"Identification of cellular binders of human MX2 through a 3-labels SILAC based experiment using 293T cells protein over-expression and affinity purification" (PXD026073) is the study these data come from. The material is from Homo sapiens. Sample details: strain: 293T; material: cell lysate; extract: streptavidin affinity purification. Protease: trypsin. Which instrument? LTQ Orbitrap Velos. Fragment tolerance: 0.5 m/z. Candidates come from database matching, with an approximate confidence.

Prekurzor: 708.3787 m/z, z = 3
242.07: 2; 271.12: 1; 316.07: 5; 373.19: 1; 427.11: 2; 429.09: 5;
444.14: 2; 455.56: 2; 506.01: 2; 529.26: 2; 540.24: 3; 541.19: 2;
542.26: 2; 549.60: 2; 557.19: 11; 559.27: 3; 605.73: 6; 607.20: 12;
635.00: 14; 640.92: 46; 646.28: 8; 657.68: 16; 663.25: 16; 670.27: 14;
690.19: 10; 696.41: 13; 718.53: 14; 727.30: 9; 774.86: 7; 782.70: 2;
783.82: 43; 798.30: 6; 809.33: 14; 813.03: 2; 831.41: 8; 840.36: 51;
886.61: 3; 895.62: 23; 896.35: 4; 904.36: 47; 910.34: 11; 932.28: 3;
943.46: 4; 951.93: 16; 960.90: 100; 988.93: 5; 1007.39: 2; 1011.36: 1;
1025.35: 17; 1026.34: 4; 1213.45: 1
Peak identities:
  373.19 y3+
  559.27 y4+
  646.28 y5+
  809.33 y6+
  910.34 y7+
  1025.35 y8+
  605.73 y9++
  663.25 y10++
  727.30 y11++
  783.82 y12++
  840.36 y13++
  904.36 y14++
  960.90 y15++
  640.92 y15+++
  316.07 b3+
  444.14 b4+
  557.19 b5+
  670.27 b6+
  798.30 b7+
  1213.45 b10+
  607.20 b10++
  657.68 b11++
  782.70 b13++
  932.28 b15++
  988.93 b16++
  1007.39 y8-H2O+
  718.53 y11-H2O++
  831.41 y13-H2O++
  951.93 y15-H2O++
  540.24 b5-NH3+
  896.35 b8-NH3+
Interpretation: AMLQLLQDK(+57.02)DTYSWLLK, 0.80; else something else, 0.20
Precursor neutral mass: 2122.114 Da